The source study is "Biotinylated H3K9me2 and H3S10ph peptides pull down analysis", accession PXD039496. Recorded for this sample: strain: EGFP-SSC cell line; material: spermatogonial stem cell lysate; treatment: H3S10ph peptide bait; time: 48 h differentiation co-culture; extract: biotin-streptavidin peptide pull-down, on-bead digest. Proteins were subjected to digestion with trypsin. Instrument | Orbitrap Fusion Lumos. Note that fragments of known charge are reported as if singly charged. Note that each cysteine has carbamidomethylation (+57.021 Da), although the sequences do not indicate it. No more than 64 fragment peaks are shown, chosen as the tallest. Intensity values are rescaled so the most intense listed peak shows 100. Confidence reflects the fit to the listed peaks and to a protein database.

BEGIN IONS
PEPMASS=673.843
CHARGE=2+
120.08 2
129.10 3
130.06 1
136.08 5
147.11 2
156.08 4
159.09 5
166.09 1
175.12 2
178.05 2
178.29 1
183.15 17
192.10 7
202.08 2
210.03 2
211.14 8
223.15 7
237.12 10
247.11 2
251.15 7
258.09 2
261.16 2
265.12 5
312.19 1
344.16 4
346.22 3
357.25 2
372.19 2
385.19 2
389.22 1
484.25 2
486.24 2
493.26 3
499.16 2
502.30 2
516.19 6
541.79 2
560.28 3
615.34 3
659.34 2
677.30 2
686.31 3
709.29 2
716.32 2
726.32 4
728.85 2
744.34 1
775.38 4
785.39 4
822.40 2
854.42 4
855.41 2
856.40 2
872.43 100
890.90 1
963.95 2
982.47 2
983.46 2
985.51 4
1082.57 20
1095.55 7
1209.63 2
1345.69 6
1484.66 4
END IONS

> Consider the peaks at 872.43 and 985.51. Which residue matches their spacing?
The residue mass of leucine or isoleucine (L/I) is 113.08, which matches the gap of 113.08.

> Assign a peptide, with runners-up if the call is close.
YTPLPCGSNPLK, firm

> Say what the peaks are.
ion	m/z
y1-H2O+	129.10
immonium Y	136.08
y1+	147.11
int. PL-CO	183.15
int. SN	202.08
int. PL	211.14
a2+	237.12
b2-H2O+	247.11
int. PC	258.09
b2+	265.12
int. TPL	312.19
b3-H2O+	344.16
y3+	357.25
y9-H2O++	484.25
y9++	493.26
int. PCGSN	516.19
y10++	541.79
y6+	615.34
y7+	775.38
y8-H2O+	854.42
y8-NH3+	855.41
y8+	872.43
y9+	985.51
y10+	1082.57

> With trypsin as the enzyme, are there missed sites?
None were missed.

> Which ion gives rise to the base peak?
Ion y8+ is the peak at m/z 872.43: the last 8 residues (PCGSNPLK), charge 1+.

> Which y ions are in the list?
y1, y3, y6, y7, y8, y9 and y10.